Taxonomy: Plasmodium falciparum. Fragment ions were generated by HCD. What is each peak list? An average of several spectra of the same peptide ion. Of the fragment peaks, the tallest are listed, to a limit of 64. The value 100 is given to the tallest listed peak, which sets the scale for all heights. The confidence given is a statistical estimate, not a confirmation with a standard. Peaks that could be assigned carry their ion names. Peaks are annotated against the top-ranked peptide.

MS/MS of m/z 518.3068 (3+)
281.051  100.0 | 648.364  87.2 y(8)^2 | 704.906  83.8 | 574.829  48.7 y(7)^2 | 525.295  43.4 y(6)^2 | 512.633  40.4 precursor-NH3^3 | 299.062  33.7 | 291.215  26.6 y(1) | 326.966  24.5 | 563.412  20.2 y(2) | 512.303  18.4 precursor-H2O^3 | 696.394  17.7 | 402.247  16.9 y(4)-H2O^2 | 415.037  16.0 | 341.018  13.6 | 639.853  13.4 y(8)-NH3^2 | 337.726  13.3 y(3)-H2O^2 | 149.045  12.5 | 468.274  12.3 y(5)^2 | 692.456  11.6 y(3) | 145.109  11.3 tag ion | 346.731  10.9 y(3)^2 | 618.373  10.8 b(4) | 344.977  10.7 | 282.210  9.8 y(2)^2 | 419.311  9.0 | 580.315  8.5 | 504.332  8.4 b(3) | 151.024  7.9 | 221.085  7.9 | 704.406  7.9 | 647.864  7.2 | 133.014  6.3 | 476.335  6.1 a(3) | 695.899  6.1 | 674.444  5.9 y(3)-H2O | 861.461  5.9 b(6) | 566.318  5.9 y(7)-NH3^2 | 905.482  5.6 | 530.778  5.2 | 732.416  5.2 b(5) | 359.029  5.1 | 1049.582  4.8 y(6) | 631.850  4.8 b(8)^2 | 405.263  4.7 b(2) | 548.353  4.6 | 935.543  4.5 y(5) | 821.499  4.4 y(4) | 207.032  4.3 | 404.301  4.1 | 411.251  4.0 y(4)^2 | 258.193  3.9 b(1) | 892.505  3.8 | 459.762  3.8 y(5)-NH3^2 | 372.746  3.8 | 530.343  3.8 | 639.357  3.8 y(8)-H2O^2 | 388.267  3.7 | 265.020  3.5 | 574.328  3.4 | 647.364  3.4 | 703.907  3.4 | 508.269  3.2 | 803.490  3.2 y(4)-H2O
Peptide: (itraq4)-LFVNNEEK(itraq4)K(itraq4)
ID confidence: almost certain
Formula: C62[13C]9H117N16[15N]3O19
Monoisotopic mass: 1551.8986 Da
Explained intensity: 52%
Bond coverage: 8 of 8